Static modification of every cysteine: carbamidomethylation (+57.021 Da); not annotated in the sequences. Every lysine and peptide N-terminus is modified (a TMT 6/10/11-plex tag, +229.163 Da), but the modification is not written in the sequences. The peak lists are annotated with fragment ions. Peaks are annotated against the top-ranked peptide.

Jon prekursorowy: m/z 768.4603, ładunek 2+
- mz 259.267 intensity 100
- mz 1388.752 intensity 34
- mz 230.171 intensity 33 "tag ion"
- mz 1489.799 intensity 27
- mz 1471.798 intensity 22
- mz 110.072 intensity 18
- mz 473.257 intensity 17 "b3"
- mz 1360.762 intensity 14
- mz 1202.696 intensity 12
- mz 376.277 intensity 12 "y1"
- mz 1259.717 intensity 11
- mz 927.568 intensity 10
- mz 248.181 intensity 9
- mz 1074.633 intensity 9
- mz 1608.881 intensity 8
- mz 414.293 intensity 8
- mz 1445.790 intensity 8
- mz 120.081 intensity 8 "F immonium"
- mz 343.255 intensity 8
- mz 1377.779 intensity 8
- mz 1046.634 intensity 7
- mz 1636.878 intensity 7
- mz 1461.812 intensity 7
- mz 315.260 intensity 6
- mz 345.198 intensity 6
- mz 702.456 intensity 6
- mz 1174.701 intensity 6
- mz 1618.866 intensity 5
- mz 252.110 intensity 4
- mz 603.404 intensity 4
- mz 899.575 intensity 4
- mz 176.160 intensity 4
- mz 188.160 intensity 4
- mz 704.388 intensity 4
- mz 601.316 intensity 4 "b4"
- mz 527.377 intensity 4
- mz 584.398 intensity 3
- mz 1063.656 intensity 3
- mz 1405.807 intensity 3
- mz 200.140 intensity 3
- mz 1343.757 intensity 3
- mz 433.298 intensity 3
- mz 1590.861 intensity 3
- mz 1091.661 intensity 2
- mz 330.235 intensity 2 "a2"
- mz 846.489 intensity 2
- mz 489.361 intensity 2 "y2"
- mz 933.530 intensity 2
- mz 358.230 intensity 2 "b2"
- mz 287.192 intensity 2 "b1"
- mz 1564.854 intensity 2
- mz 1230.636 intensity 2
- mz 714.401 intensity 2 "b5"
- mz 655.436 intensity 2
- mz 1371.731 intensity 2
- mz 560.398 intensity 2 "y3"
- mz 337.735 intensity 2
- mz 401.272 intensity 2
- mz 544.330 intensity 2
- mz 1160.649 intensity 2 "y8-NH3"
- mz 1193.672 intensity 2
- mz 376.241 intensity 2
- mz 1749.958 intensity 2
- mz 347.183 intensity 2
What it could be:
- GADQIFNALK as its M+1 isotope (very likely)
Modified residues: only the fixed ones; Chemical formula: C64[13C]8H117N15[15N]2O19; Bond coverage: 8 of 9; Neutral mass: 1534.906 Da (M+1 peak); Order not fixed by the main ion series: F6-N7

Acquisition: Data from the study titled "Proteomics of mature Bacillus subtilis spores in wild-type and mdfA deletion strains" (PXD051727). Sampled organism(s): Bacillus subtilis PY79. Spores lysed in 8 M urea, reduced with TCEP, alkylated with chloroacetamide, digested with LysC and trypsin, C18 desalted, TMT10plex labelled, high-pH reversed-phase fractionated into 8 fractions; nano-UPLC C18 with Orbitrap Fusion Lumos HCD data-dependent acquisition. Sample details: strain: PY79; material: mature spores; extract: high pH reversed-phase peptide fraction; fraction: 5. The protease here was trypsin.